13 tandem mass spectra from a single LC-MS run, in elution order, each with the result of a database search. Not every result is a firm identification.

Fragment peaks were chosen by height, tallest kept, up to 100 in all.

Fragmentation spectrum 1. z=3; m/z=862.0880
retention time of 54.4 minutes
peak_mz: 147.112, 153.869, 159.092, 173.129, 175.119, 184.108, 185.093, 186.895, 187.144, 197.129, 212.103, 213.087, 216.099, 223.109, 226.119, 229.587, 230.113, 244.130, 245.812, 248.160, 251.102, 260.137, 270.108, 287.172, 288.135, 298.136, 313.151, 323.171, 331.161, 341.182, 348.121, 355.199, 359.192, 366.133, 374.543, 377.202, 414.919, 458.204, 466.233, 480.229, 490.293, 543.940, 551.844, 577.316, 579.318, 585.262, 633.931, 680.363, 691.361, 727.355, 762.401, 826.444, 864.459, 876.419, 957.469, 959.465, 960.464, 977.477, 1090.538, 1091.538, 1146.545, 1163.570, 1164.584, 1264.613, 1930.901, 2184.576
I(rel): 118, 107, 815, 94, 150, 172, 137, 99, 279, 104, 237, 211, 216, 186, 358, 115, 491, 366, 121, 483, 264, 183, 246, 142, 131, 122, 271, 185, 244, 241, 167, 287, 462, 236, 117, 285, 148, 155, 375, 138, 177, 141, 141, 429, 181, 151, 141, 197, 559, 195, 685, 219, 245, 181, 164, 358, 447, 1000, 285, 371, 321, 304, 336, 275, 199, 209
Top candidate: YSDKPN[+0.9840]GLTLTQTWNTANSLETK as its M+1 isotope
Posterior probability: 90%
Peaks accounted for: y1+ (147.112) | y2+ (248.160) | y3+ (377.202) | y4+ (490.293) | y5+ (577.316) | y6+ (691.361) | y7+ (762.401) | y10+ (1163.570) | y11+ (1264.613) | b2+ (251.102) | b3+ (366.133) | b8+ (876.419) | b10+ (1090.538) | y3-H2O+ (359.192) | y9-NH3+ (960.464) | y10-NH3+ (1146.545) | b3-H2O+ (348.121) | b9-H2O++ (480.229) | a2+ (223.109) | internal PN[+0.9840]-CO (185.093) | internal TQ-H2O (212.103) | internal PN[+0.9840] (213.087) | internal NT (216.099) | internal TQ (230.113) | internal DK (244.130) | internal TW-CO (260.137) | internal PN[+0.9840]G (270.108) | internal TW (288.135) | internal SDK-H2O (313.151) | internal SDK (331.161) | internal DKP (341.182) | imm(W) (159.092) | b10+ 13C (1091.538)

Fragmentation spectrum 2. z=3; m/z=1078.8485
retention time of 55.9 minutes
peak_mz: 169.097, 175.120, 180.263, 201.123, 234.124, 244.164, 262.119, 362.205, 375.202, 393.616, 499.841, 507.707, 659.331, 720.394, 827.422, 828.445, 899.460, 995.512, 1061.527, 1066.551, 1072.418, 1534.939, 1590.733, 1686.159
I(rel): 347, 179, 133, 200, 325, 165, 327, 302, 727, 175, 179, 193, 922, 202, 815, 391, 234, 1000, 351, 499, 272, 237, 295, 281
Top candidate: NFLFTQPSESESAQTN[+0.9840]GQTVAPAPAPAESAGK as its M+1 isotope
Posterior probability: 50%
Peaks accounted for: y4+ (362.205) | y7+ (659.331) | y9+ (827.422) | y11+ (995.512) | y12+ (1066.551) | b2+ (262.119) | b3+ (375.202) | a2+ (234.124) | internal AP (169.097) | internal TV (201.123)

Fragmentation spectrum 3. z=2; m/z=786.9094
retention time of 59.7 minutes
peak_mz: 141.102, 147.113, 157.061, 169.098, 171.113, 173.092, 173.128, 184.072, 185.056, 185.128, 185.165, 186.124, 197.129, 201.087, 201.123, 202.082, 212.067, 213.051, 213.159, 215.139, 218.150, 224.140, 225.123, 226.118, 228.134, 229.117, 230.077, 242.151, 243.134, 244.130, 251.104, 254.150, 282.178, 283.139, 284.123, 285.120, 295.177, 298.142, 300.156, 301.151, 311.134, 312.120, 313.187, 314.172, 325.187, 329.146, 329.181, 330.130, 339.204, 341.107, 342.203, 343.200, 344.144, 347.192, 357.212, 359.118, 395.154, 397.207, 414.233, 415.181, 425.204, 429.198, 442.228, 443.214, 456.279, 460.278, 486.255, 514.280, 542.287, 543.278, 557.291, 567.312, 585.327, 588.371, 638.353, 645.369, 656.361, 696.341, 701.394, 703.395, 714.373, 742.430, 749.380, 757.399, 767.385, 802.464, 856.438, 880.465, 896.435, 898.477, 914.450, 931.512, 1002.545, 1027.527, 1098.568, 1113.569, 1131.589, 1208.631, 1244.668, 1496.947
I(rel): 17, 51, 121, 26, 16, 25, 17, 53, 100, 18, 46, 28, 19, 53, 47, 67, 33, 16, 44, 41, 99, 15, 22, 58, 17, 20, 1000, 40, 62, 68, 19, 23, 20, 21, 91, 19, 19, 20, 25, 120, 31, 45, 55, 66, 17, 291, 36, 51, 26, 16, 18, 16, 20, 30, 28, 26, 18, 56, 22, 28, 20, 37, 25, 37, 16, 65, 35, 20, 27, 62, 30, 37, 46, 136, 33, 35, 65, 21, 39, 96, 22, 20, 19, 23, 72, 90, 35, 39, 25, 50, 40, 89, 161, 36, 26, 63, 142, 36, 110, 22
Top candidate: NN[+0.9840]VLEAEVDKLEAK
Posterior probability: 80%
Lower-ranked matches: N[+0.9840]NVLEAEVDKLEAK (prob. 20%)
Peaks accounted for, assuming the first: y1+ (147.113) | y2+ (218.150) | y3+ (347.192) | y4+ (460.278) | y5+ (588.371) | y6+ (703.395) | y7+ (802.464) | y8+ (931.512) | y9+ (1002.545) | y10+ (1131.589) | y11+ (1244.668) | b2+ (230.077) | b3+ (329.146) | b4+ (442.228) | y2-NH3+ (201.123) | y3-H2O+ (329.181) | y10-H2O+ (1113.569) | y10-H2O++ (557.291) | b2-H2O+ (212.067) | b2-NH3+ (213.051) | b3-H2O+ (311.134) | b3-NH3+ (312.120) | b4-NH3+ (425.204) | a2+ (202.082) | a3+ (301.151) | a4+ (414.233) | internal EA-CO (173.092) | internal VL-CO (185.165) | internal EA (201.087) | internal VL (213.159) | internal LE-CO (215.139) | internal LE-H2O (225.123) | internal EV (229.117) | internal LE (243.134) | internal DK (244.130) | internal AEV (300.156) | internal LEA (314.172) | internal EAE (330.130) | internal VLE (342.203) | internal EVD (344.144) | internal DKL (357.212) | internal AEVD (415.181) | internal EAEV (429.198) | internal LEAE (443.214) | internal VDKL (456.279) | internal DKLE (486.255)

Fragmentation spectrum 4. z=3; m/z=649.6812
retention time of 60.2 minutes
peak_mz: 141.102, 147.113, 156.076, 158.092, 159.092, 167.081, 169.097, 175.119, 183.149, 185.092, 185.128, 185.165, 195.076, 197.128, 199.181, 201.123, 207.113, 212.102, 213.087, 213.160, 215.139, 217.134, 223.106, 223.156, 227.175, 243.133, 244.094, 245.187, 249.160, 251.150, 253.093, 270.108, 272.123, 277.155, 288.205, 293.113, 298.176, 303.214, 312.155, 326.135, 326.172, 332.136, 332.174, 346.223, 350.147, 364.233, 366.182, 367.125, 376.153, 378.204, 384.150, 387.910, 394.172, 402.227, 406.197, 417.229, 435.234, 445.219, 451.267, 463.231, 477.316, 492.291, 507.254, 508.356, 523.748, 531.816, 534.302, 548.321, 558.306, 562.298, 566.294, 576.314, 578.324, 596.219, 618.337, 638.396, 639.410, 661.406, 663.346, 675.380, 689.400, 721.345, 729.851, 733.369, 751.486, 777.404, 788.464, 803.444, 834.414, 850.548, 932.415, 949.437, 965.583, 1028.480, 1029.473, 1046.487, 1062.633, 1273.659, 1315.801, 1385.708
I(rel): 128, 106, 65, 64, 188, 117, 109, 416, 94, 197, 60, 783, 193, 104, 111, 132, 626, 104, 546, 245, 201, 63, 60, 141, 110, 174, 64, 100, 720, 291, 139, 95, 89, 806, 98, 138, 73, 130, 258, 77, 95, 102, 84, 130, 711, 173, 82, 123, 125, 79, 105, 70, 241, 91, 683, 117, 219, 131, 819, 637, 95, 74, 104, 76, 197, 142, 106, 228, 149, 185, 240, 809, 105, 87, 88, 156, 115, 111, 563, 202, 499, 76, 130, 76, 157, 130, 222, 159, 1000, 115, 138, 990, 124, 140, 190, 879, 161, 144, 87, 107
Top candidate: IVPDHLLLPN[+0.9840]GNPDYLR
Posterior probability: 90%
Peaks accounted for: y1+ (175.119) | y2+ (288.205) | y3+ (451.267) | y4+ (566.294) | y5+ (663.346) | y5++ (332.174) | y7+ (834.414) | y8+ (949.437) | y9+ (1046.487) | y9++ (523.748) | b2+ (213.160) | b5+ (562.298) | b6+ (675.380) | b7+ (788.464) | y1-NH3+ (158.092) | y8-NH3+ (932.415) | y9-H2O+ (1028.480) | y9-NH3+ (1029.473) | b10-H2O++ (548.321) | a2+ (185.165) | a5+ (534.302) | internal PN[+0.9840]G (270.108) | internal VPD (312.155) | internal LPN[+0.9840] (326.172) | internal PDH (350.147) | internal HLL (364.233) | internal PDY (376.153) | internal PN[+0.9840]GN (384.150) | internal PDHL (463.231) | internal HLLL (477.316) | internal PDHLL (576.314) | internal PDHLLL (689.400)

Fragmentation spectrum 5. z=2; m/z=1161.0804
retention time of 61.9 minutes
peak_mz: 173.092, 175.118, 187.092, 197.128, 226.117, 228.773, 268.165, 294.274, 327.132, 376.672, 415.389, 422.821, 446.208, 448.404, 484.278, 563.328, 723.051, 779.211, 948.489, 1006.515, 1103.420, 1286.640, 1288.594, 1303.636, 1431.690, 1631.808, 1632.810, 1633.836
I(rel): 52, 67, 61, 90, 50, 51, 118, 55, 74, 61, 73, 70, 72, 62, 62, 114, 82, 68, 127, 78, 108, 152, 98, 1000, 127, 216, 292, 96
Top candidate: ITAMDGVSLQPNSGAQGEFAGLR as its M+2 isotope
Posterior probability: 90%
Peaks accounted for: y1+ (175.118) | y5+ (563.328) | y9+ (948.489) | y13+ (1303.636) | y14+ (1431.690) | y16+ (1631.808) | b2-H2O+ (197.128) | b3-H2O+ (268.165) | internal TA (173.092) | internal QP (226.117) | y16+ 13C (1632.810)

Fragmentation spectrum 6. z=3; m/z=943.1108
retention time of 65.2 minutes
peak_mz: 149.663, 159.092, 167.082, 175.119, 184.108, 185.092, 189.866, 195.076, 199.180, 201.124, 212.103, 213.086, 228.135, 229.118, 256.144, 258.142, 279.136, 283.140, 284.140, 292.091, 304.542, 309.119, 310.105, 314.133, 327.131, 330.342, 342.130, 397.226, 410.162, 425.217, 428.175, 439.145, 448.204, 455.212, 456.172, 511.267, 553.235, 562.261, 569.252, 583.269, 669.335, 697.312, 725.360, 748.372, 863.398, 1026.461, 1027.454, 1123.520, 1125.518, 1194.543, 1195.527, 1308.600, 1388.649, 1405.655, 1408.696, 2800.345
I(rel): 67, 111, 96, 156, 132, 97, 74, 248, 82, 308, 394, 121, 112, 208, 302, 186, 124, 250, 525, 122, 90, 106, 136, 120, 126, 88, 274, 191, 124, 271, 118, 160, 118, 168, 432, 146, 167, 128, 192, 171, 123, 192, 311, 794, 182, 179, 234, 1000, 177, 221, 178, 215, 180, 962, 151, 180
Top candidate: NPDELQPWLNVDPNAPYDSHVYSR as its M+1 isotope
Posterior probability: 98%
Peaks accounted for: y1+ (175.119) | y3+ (425.217) | y6+ (748.372) | y7+ (863.398) | y8+ (1026.461) | y9+ (1123.520) | y9++ (562.261) | y10+ (1194.543) | y11+ (1308.600) | y12+ (1405.655) | b2+ (212.103) | b3+ (327.131) | b4+ (456.172) | b5+ (569.252) | b6+ (697.312) | b2-NH3+ (195.076) | b3-H2O+ (309.119) | b3-NH3+ (310.105) | b4-NH3+ (439.145) | a2+ (184.108) | a4+ (428.175) | internal PD-CO (185.092) | internal PD (213.086) | internal LN (228.135) | internal PW-CO (256.144) | internal PNA (283.140) | internal PW (284.140) | internal PDE (342.130) | internal PWL (397.226) | internal PDEL (455.212) | internal PWLN (511.267) | internal PDELQ (583.269) | internal PWLNVD (725.360) | imm(W) (159.092)

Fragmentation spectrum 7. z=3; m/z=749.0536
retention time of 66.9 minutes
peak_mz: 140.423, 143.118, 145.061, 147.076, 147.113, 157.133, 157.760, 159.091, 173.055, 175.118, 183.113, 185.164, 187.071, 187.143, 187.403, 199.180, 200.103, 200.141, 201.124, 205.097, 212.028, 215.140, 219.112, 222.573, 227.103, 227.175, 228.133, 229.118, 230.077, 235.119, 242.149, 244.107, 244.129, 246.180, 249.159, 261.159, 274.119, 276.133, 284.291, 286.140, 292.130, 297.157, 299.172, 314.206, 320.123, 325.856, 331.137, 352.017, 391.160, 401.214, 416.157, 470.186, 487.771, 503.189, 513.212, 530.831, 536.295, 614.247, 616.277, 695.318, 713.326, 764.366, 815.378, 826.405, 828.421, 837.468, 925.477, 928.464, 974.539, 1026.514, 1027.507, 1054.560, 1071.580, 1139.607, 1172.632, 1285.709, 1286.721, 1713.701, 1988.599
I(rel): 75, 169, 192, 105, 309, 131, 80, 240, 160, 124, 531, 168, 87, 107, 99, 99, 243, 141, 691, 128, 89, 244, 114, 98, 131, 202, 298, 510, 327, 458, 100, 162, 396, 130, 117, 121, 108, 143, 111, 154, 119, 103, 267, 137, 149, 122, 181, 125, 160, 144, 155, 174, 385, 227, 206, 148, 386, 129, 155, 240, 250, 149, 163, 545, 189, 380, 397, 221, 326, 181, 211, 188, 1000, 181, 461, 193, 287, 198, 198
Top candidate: LDGGN[+0.9840]GFAGAVITPHYDSLLVK
Posterior probability: 90%
Peaks accounted for: y1+ (147.113) | y2+ (246.180) | y7+ (837.468) | y8+ (974.539) | y8++ (487.771) | y9+ (1071.580) | y9++ (536.295) | y10+ (1172.632) | y11+ (1285.709) | b2+ (229.118) | b3+ (286.140) | y9-NH3+ (1054.560) | a2+ (201.124) | internal AGA (200.103) | internal GAV (228.133) | internal DGG (230.077) | internal GFA (276.133) | internal AGAV (299.172) | internal VIT (314.206) | internal N[+0.9840]GF (320.123) | internal N[+0.9840]GFA (391.160) | internal HYD (416.157) | internal HYDS (503.189) | internal PHYD (513.212) | internal PHYDSL (713.326) | y11+ 13C (1286.721)

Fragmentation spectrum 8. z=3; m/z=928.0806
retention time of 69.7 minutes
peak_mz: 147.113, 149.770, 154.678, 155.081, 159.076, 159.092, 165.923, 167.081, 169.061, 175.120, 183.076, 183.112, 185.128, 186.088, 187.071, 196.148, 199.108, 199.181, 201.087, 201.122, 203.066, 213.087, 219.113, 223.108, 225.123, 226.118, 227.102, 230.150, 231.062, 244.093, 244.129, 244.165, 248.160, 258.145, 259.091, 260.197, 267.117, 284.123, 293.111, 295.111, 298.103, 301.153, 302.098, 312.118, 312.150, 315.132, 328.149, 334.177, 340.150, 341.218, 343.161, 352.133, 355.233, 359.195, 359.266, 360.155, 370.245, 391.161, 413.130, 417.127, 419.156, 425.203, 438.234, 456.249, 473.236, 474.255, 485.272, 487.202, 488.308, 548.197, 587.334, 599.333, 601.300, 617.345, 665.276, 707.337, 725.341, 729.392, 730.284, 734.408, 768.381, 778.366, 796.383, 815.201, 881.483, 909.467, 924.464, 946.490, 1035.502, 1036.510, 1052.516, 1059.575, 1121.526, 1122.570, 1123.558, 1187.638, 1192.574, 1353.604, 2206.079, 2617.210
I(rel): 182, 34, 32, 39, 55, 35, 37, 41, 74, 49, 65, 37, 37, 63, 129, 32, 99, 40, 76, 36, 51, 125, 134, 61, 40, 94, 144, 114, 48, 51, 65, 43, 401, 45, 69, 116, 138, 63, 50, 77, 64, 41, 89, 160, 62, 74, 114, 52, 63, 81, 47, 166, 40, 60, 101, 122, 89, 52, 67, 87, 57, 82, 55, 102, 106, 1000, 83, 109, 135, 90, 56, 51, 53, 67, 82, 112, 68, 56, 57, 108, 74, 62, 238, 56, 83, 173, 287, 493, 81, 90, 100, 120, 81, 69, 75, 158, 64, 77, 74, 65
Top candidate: YMGYIANEVAEGEDDAQGSYEEVLK as its M+2 isotope
Posterior probability: 95%
Peaks accounted for: y1+ (147.113) | y2+ (260.197) | y3+ (359.266) | y4+ (488.308) | y5+ (617.345) | y8+ (924.464) | y9+ (1052.516) | y10+ (1123.558) | y12+ (1353.604) | b2+ (295.111) | b3+ (352.133) | y5-H2O+ (599.333) | y9-NH3+ (1035.502) | a2+ (267.117) | y9-NH3+ 13C (1036.510)

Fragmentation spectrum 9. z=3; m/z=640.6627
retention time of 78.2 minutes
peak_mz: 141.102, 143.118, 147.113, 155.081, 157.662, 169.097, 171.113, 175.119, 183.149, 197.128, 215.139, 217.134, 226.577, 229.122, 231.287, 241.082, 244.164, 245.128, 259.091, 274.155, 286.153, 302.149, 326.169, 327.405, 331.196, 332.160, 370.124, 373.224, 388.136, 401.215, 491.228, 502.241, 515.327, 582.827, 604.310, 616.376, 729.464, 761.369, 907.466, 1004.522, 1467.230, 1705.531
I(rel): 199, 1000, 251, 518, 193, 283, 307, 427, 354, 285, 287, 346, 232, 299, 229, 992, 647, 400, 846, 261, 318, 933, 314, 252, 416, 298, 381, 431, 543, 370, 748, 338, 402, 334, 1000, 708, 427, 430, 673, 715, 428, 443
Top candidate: GIEEEEILPGFVLC[+57.0215]SPK as its M+3 isotope
Posterior probability: 99%
Peaks accounted for: y1+ (147.113) | y2+ (244.164) | y3+ (331.196) | y4+ (491.228) | y5+ (604.310) | y8+ (907.466) | y9+ (1004.522) | b2+ (171.113) | a2+ (143.118) | internal PGF (302.149) | internal EEE-H2O (370.124) | internal EEE (388.136) | internal PGFV (401.215)

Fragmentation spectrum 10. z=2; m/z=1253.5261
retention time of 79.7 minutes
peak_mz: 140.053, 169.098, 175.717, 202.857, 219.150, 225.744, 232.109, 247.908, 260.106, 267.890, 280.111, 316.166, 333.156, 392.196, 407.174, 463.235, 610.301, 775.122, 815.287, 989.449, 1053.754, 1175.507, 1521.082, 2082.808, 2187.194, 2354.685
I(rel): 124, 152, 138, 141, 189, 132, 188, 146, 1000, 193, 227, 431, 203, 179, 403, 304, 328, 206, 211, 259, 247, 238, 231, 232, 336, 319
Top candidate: VC[+57.0215]FVGGFDDFGEEGSYEFANMK as its M+1 isotope
Posterior probability: 90%
Peaks accounted for: y3+ (392.196) | y4+ (463.235) | y5+ (610.301) | y8+ (989.449) | y10+ (1175.507) | b2+ (260.106) | b3+ (407.174) | a2+ (232.109) | internal FAN (333.156)

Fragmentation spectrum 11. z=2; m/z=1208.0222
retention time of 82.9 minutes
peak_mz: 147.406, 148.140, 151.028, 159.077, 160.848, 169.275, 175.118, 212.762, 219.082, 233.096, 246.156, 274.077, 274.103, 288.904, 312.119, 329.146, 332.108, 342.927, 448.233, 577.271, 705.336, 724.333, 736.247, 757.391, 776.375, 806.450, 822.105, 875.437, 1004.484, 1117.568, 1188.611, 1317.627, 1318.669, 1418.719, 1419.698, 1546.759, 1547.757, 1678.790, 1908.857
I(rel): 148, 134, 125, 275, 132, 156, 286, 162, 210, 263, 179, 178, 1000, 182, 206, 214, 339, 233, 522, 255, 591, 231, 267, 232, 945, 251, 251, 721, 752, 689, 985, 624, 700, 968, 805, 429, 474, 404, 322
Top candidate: SADMTDDMQTEAIEVAQEAMAR as its M+2 isotope
Posterior probability: 98%
Peaks accounted for: y1+ (175.118) | y2+ (246.156) | y4+ (448.233) | y5+ (577.271) | y6+ (705.336) | y7+ (776.375) | y8+ (875.437) | y9+ (1004.484) | y10+ (1117.568) | y11+ (1188.611) | y12+ (1317.627) | y13+ (1418.719) | y14+ (1546.759) | b2+ (159.077) | b3+ (274.103) | b7+ (736.247) | internal MT (233.096) | internal AQE (329.146) | internal TDD (332.108) | y14+ 13C (1547.757)

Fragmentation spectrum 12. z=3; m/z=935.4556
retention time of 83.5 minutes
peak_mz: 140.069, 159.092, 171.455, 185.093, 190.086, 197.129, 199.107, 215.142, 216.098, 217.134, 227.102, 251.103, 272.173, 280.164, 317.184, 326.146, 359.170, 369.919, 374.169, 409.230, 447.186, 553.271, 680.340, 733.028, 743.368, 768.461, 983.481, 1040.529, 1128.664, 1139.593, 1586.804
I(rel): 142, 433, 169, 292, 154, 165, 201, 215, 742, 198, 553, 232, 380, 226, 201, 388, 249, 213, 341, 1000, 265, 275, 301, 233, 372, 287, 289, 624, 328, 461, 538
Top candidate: SQITAWLAEDTPSFDVGGFVVGDHPR as its M+3 isotope
Posterior probability: 60%
Peaks accounted for: y2+ (272.173) | y3+ (409.230) | y6+ (680.340) | y10+ (1040.529) | y11+ (1139.593) | b2+ (216.098) | b9-NH3+ (983.481) | internal PS (185.093) | internal TP (199.107) | internal TAW (359.170) | internal PSFD (447.186) | imm(W) (159.092)

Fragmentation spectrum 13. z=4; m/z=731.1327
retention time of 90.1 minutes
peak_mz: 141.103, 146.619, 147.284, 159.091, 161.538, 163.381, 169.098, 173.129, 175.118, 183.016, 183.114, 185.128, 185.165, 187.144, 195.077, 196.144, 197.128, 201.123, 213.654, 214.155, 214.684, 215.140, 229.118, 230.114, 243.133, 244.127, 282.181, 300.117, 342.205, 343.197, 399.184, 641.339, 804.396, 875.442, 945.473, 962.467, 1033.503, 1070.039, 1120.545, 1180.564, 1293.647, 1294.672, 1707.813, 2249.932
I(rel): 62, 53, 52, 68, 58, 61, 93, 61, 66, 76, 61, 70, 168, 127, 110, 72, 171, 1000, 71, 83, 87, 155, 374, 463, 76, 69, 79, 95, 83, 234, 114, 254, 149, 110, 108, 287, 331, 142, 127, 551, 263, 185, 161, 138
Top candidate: DIITQIVTSEINGDKIFASAYSHELR as its M+1 isotope
Posterior probability: 90%
Peaks accounted for: y1+ (175.118) | y5+ (641.339) | y6+ (804.396) | y7+ (875.442) | y8+ (962.467) | y9+ (1033.503) | y10+ (1180.564) | y11+ (1293.647) | y15+ (1707.813) | b2+ (229.118) | b3+ (342.205) | a2+ (201.123) | internal IT-CO (187.144) | internal IT-H2O (197.128) | internal IT (215.140) | internal TQ (230.114) | internal EI (243.133) | internal DK (244.127) | internal ITQ (343.197)

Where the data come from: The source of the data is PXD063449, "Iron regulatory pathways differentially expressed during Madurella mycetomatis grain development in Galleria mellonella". Sample organism: Madurella mycetomatis. Conditions of this sample: strain: MM55; material: mycelia; treatment: iron limitation; time: 7 days; medium: iron-deplete yeast nitrogen base with glucose and glutamine, pH 6.5; extract: SDS lysate, FASP tryptic digest. The proteins had been digested by trypsin. Spectra from Q Exactive, fragmentation method HCD.